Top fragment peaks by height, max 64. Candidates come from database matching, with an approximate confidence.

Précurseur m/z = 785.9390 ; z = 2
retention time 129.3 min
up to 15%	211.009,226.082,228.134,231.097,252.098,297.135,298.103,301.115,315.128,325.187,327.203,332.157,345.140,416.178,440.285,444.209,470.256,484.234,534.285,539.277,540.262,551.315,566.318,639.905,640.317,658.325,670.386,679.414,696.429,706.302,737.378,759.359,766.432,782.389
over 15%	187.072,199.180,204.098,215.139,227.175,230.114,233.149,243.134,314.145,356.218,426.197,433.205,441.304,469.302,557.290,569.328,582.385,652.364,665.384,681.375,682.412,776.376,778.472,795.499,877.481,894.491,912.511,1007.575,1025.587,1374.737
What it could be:
  IIELLNVTELTQNA, probability 99%
Precursor mass error: +1.3 ppm
Explained intensity: 57%
Bonds covered: 10 of 13
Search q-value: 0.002
Protein match: Signal transducer and activator of transcription 1-alpha/beta (STAT1, P42224)
Position in protein: 217-230
Order not fixed by the main ion series: T8-E9, N13-A14
Peak identities:
356.218	b3
469.302	b4
795.499	b7
227.175	b2
199.180	a2
1025.587	b9
314.145	y3-H2O
1007.575	b9-H2O
778.472	b7-NH3
441.304	a4
433.205	y4
230.114	TQ internal
582.385	b5
243.134	IE internal
215.139	LT internal
187.072	y2-NH3
204.098	y2
776.376	y7
416.178	y4-NH3
696.429	b6
759.359	y7-NH3
440.285	LLNV internal
332.157	y3
315.128	y3-NH3
444.209	NVTE internal
327.203	LNV internal
231.097	TE internal
228.134	LN internal

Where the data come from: The sample was prepared from Homo sapiens. Recorded for this sample: material: synovial tissue biopsy; clinical group: rheumatoid arthritis, lymphoid pathotype; treatment: none (treatment-naive); extract: total proteome. Peptides were produced with trypsin as the protease. Spectrometer: Q Exactive.